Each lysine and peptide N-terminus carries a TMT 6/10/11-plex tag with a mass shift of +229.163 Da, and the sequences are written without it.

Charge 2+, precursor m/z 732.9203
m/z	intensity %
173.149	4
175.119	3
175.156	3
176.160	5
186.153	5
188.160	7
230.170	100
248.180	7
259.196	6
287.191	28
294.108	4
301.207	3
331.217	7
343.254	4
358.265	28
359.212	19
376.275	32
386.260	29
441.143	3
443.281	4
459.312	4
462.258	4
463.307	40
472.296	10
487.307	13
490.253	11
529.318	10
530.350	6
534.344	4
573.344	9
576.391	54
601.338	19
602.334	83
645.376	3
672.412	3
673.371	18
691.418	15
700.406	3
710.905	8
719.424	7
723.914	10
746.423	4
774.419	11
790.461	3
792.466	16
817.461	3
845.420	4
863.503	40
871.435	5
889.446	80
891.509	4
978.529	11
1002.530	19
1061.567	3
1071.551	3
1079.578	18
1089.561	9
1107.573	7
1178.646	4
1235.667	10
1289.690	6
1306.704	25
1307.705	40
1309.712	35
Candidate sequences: {"GVTDATDISK": "99%"}
Modifications: only the fixed ones
Precursor mass error: +1.6 ppm
Bond coverage: 9 of 9
Protein match: Nucleoporin seh1 (Nup44A, Q7K2X8)
Location: 251-260
Observed mass: 1463.826 Da
Order taken from the database: none
Identified fragments: {"376.275": "y1", "463.307": "y2", "576.391": "y3", "691.418": "y4", "792.466": "y5", "863.503": "y6", "978.529": "y7", "1079.578": "y8", "1178.646": "y9", "287.191": "b1", "386.260": "b2", "487.307": "b3", "602.334": "b4", "673.371": "b5", "774.419": "b6", "889.446": "b7", "1002.530": "b8", "1089.561": "b9", "1061.567": "y8-H2O", "871.435": "b7-H2O", "1071.551": "b9-H2O", "259.196": "a1", "358.265": "a2", "459.312": "a3", "645.376": "a5", "746.423": "a6", "723.914": "prec-H2O++", "230.170": "tag ion"}

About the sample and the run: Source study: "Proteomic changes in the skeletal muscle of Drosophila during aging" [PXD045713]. The sample comes from Drosophila melanogaster. Conditions of this sample: run type: fraction series; strain: w1118; material: thorax (skeletal muscle), male; mixed conditions: age 1 week and 8 weeks; fraction: 9. The peptides result from digestion with trypsin. Precursors were fragmented using HCD; instrument: Orbitrap Fusion.